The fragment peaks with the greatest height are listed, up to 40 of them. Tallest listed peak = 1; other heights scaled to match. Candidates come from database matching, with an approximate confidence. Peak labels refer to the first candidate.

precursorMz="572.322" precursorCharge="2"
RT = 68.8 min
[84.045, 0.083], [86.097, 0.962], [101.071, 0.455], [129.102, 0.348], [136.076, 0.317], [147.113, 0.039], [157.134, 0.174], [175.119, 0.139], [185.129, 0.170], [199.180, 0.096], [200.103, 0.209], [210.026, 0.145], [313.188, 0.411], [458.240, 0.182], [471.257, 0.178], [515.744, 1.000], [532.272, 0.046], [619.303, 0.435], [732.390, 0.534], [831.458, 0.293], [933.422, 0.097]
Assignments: 147.113 [y1 +K], 532.272 [y5], 619.303 [y6 +S], 732.390 [y7 +L], 831.458 [y8 +V], 185.129 [b2 +IA], 313.188 [b3 +Q], 129.102 [y1-H2O], 471.257 [y9-H2O²⁺], 157.134 [a2], 200.103 [AQ internal], 84.045 [imm(E-H2O)], 86.097 [imm(L/I)], 101.071 [imm(Q)]
Assignment: IAQVLSAEQGK
ID confidence: 0.99
Calculated monoisotopic mass: 1142.6295 Da
Intensity explained: 69%
Cleavages seen: 6 of 10
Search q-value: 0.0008
Source protein: methylmalonate-semialdehyde dehydrogenase (CoA acylating) (mmsA-II, Q88E01)
Residues: 94-104
Species: Pseudomonas putida
Residues whose order the peaks leave open: I1-A2, A7-G10

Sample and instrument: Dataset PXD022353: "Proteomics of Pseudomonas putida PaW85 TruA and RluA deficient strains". Sample species: Pseudomonas putida KT2440. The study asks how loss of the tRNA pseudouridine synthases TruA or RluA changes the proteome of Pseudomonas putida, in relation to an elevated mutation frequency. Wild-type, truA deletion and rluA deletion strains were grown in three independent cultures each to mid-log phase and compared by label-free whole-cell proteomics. Sample details: strain: PaW85 (KT2440 isogenic); material: whole cells; genotype: rluA deletion; medium: M9 glucose + casamino acids; time: mid-log phase. Proteins were proteolysed with trypsin. Mass spectrometer: LTQ Orbitrap XL.